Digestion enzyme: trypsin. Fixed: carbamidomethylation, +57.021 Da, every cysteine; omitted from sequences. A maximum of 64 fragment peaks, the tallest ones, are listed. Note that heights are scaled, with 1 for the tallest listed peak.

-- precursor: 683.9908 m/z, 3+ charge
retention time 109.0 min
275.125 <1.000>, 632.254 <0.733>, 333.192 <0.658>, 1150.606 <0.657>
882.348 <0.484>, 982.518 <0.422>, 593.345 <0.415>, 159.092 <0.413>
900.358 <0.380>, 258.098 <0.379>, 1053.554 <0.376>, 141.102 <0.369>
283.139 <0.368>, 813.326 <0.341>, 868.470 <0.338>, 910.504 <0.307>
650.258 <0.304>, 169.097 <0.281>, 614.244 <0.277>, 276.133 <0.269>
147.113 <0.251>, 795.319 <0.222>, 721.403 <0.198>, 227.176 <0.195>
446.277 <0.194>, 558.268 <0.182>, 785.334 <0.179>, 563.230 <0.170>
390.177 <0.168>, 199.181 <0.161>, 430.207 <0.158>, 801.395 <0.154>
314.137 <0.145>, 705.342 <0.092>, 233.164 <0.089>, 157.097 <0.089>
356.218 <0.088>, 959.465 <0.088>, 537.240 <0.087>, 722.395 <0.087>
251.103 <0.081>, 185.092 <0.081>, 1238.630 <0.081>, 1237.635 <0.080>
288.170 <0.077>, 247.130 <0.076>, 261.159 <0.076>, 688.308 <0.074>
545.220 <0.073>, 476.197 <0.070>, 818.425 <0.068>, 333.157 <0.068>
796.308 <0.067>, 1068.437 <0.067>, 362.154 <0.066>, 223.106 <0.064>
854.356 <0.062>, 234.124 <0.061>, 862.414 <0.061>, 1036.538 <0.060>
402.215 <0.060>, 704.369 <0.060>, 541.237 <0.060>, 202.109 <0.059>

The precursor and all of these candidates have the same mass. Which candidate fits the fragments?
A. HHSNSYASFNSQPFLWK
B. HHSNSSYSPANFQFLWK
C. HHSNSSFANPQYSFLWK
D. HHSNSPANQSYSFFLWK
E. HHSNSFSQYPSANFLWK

Answer: B

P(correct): 99%
Fragment assignments: 275.125 -> b2; 632.254 -> b6-H2O; 333.192 -> y2; 1150.606 -> y9; 882.348 -> b8-H2O; 982.518 -> y7; 593.345 -> y4; 159.092 -> Imm-W; 900.358 -> b8; 1053.554 -> y8; 141.102 -> PA-CO internal; 283.139 -> PAN internal; 813.326 -> b7; 868.470 -> y6; 650.258 -> b6; 169.097 -> PA internal; 276.133 -> FQ internal; 147.113 -> y1; 795.319 -> b7-H2O; 721.403 -> y5; 446.277 -> y3; 558.268 -> PANFQ internal; 785.334 -> a7; 563.230 -> b5; 390.177 -> NFQ internal; 430.207 -> PANF internal; 705.342 -> PANFQF internal; 233.164 -> FL-CO internal; 157.097 -> SP-CO internal; 537.240 -> NFQF internal; 722.395 -> y5 isotope; 251.103 -> SY internal; 185.092 -> SP internal; 1238.630 -> y10 isotope; 1237.635 -> y10; 247.130 -> a2; 261.159 -> FL internal; 545.220 -> b5-H2O; 476.197 -> b4; 333.157 -> ANF internal; 796.308 -> b7-NH3; 1068.437 -> b10; 362.154 -> b3; 223.106 -> SY-CO internal; 704.369 -> y5-NH3